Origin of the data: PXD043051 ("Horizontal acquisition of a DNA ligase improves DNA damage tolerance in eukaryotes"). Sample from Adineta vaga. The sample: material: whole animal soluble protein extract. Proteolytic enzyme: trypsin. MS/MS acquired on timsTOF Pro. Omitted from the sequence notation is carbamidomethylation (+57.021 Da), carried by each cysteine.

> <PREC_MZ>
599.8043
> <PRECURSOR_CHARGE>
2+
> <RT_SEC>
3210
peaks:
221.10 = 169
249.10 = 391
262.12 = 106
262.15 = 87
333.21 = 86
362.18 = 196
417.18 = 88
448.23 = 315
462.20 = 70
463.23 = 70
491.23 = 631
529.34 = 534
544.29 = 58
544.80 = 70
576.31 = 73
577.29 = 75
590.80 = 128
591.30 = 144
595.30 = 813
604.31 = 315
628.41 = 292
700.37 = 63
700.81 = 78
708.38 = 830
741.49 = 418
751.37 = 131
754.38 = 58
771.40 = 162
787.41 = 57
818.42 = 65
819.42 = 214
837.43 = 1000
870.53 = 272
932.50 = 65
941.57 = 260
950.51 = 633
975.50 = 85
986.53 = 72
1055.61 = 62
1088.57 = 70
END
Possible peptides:
1. [Glu->pyro-Glu]-EHLELFWSR [high, 90%]
Mods: cyclisation to pyroglutamate on the N-terminus
Formula: C57H79N15O14
Monoisotopic mass: 1197.5931 Da
Precursor error: +0.8 ppm
Share of listed intensity explained: 65%
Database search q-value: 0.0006
Residues whose order the peaks leave open: S8-R9
Peak assignments: y6 (837.43); y5 (708.38); y4 (595.30); y7 (950.51); b4 (491.23); b2 (249.10); b5 (604.31); y3 (448.23); b3 (362.18); a2 (221.10); p-H2O^2+ M+1 (591.30); b6 (751.37); p-H2O^2+ (590.80); y2 (262.15); y4-H2O (577.29); a4 (463.23); y7-H2O (932.50); y8^2+ (544.29)